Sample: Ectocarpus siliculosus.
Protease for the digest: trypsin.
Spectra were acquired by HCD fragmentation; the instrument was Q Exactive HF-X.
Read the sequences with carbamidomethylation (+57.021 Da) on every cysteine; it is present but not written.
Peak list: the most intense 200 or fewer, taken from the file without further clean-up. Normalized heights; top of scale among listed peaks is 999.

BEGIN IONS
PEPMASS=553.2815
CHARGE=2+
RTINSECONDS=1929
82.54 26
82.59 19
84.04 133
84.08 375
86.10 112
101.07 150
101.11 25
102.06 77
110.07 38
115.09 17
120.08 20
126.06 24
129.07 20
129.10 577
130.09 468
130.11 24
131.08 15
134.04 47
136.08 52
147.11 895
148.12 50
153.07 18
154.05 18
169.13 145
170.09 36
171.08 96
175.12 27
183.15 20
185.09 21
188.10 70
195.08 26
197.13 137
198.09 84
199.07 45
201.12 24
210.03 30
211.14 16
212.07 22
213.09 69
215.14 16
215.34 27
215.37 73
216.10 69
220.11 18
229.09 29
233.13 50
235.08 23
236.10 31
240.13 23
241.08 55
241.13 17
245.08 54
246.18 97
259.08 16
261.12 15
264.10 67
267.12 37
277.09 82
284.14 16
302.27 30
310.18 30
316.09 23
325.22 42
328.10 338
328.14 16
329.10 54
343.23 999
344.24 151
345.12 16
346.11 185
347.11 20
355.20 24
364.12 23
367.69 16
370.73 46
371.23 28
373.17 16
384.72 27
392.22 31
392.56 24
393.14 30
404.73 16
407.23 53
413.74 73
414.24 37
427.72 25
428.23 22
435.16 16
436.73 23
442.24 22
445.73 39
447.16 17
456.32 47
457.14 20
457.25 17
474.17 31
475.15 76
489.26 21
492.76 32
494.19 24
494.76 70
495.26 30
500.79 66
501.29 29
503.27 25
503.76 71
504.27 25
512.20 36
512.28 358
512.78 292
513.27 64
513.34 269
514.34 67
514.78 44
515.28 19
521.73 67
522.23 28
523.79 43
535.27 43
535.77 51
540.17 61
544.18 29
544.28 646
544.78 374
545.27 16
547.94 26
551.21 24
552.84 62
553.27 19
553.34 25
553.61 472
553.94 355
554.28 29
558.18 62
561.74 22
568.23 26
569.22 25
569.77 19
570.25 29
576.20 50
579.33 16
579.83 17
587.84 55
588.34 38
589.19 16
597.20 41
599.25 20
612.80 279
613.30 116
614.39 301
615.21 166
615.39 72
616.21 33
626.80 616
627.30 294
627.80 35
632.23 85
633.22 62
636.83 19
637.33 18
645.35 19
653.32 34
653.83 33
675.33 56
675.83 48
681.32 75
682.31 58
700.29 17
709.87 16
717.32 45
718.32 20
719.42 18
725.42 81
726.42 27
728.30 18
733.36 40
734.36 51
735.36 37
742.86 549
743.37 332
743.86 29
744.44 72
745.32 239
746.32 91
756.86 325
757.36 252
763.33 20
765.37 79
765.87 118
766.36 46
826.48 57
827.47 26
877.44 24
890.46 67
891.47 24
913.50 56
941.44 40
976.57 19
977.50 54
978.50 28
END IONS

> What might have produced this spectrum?
QSM(+15.99)ETGLPVK
P(correct): 99%

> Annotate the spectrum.
147.11 = y1, 246.18 = y2, 343.23 = y3, 456.32 = y4, 513.34 = y5, 614.39 = y6, 890.46 = y8, 445.73 = y8^2, 977.50 = y9, 489.26 = y9^2, 216.10 = b2, 763.33 = b7, 129.10 = y1-H2O, 130.09 = y1-NH3, 325.22 = y3-H2O, 725.42 = y7-H2O, 413.74 = y8-CH4SO^2, 436.73 = y8-H2O^2, 913.50 = y9-CH4SO, 457.25 = y9-CH4SO^2, 198.09 = b2-H2O, 199.07 = b2-NH3, 345.12 = b3-H2O, 346.11 = b3-NH3, 474.17 = b4-H2O, 475.15 = b4-NH3, 576.20 = b5-NH3, 632.23 = b6-H2O, 633.22 = b6-NH3, 745.32 = b7-H2O, 941.44 = b9-H2O, 101.07 = a1, 188.10 = a2, 544.28 = prec-H2O^2, 169.13 = PV-CO internal, 183.15 = LP-CO internal, 197.13 = PV internal, 211.14 = LP internal, 235.08 = SM(+15.99) internal, 259.08 = M(+15.99)E-H2O internal, 277.09 = M(+15.99)E internal, 364.12 = SM(+15.99)E internal, 435.16 = M(+15.99)ETG internal, 84.04 = Imm-E-H2O, 84.08 = Imm-K-NH3, 86.10 = Imm-L/I, 101.11 = Imm-K, 102.06 = Imm-E, 130.11 = y1-H2O iso1, 148.12 = y1 iso1, 344.24 = y3 iso1, 347.11 = b3-NH3 iso1, 414.24 = y8-CH4SO^2 iso1, 514.34 = y5 iso1, 544.78 = prec-H2O^2 iso1, 545.27 = prec-H2O^2 iso2, 615.39 = y6 iso1, 726.42 = y7-H2O iso1, 746.32 = b7-H2O iso1, 891.47 = y8 iso1, 978.50 = y9 iso1